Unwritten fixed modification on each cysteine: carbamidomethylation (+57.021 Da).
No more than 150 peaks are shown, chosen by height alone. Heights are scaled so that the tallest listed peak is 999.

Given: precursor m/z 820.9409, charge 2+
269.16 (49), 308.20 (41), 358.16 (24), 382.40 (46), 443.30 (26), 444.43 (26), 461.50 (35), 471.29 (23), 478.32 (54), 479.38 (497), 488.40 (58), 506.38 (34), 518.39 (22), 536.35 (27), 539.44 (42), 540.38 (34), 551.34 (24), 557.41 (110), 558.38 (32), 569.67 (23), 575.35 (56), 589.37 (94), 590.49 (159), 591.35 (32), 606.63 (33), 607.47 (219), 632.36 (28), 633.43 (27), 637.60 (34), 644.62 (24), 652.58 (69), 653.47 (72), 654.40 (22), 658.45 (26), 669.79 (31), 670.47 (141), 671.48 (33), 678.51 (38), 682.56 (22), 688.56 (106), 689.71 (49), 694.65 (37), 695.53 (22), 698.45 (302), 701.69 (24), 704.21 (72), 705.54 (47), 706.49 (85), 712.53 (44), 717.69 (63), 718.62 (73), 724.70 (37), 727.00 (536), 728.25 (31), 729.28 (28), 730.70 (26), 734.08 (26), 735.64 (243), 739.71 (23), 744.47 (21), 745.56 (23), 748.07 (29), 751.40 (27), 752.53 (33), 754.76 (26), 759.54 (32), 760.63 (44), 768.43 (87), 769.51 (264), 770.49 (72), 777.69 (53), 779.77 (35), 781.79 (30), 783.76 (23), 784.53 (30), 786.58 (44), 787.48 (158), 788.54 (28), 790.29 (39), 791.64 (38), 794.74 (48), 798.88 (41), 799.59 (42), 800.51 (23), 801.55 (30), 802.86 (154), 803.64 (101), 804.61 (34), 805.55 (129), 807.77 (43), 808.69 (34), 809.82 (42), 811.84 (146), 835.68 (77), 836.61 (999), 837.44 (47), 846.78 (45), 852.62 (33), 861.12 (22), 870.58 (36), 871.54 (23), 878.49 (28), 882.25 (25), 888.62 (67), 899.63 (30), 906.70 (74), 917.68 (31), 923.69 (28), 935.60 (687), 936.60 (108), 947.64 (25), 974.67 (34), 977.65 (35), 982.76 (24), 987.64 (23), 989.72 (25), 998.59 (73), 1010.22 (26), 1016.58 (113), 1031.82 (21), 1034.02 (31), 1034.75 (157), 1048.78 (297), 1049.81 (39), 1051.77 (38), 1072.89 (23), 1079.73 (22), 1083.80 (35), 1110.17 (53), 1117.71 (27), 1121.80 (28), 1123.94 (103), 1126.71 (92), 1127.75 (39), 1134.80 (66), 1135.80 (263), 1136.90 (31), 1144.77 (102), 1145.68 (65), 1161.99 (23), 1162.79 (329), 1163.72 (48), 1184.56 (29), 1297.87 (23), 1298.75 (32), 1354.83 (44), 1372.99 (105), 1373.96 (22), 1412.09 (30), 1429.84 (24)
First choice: STGPYSLVTQQPLGGK(+8)
Estimated confidence: very strong, 99%
Calculated mass: 1639.8661 Da | Intensity explained: 59% | Cleavages seen: 12 of 15 | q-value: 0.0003 | Protein: DNA-directed RNA polymerase subunit beta (rpoB, A6QEJ4) | Protein positions: 1052-1067 | Protein's organism: Staphylococcus aureus | Observed mass: 1639.867 Da
Peak labels: y4 382.40; y5 479.38; y6 607.47; y7 735.64; y8 836.61; y9 935.60; y10 1048.78; y11 1135.80; y13++ 698.45; y14++ 727.00; b5 506.38; b7 706.49; b8 805.55; b9 906.70; b10 1034.75; b11 1162.79; b13 1372.99; b14 1429.84; y6-H2O 589.37; y6-NH3 590.49; y9-H2O 917.68; b5-H2O 488.40; b6-H2O 575.35; b7-H2O 688.56; b8-H2O 787.48; b9-H2O 888.62; b10-H2O 1016.58; b11-H2O 1144.77; b13-H2O 1354.83; a5 478.32; a7 678.51; parent-H2O++ 811.84; y6-NH3 13C 591.35; b7-H2O 13C 689.71; b8-H2O 13C 788.54; y8 13C 837.44; y9 13C 936.60; y10 13C 1049.81; y11 13C 1136.90; b11 13C 1163.72; b13 13C 1373.96

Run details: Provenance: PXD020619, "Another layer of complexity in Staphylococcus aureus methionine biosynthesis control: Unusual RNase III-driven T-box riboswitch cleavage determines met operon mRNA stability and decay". Species: Staphylococcus aureus subsp. aureus str. Newman. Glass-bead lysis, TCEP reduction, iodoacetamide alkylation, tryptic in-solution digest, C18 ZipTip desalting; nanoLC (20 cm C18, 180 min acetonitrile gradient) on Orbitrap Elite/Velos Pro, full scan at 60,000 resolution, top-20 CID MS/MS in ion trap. The protein sample was treated with trypsin for digestion. Fragmentation was carried out by CID. Low-resolution MS/MS; allow 0.5 m/z on fragment masses.